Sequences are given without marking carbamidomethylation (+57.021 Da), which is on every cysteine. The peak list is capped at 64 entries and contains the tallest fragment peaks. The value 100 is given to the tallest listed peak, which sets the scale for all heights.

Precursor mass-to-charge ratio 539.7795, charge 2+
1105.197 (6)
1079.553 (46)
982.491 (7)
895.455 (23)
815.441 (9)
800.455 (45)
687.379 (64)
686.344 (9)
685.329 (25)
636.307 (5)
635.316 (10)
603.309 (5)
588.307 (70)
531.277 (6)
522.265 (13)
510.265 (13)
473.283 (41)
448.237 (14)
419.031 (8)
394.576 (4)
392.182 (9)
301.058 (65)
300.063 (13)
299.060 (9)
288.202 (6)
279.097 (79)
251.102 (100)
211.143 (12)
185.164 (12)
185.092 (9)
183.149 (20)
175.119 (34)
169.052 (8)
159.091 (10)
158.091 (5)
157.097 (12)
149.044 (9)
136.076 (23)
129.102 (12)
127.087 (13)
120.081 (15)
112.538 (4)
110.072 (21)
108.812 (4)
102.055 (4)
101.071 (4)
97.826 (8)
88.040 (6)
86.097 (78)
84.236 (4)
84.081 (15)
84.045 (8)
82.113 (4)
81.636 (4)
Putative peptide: DYLVDGQLR, 99%
Modifications: none
Formula: C47H75N13O16
Calculated monoisotopic mass: 1077.5455 Da
Explained intensity: 54%
Ion assignments: [(251.102, "a2"), (279.097, "b2"), (86.097, "imm L/I"), (588.307, "y5"), (687.379, "y6"), (800.455, "y7"), (473.283, "y4"), (175.119, "y1"), (136.076, "imm Y"), (392.182, "b3"), (84.045, "imm Q-NH3"), (288.202, "y2"), (88.040, "a1"), (158.091, "y1-NH3"), (101.071, "imm Q")]

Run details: Source species: Pseudomonas aeruginosa BWHPSA046. The sample: strain: PAO1; material: total cell lysate; extract: streptavidin enrichment of desthiobiotin-clicked proteins. Proteins were digested with trypsin. Run on Q Exactive Plus. Fragment peaks have been charge-reduced to 1+ wherever their charge could be determined.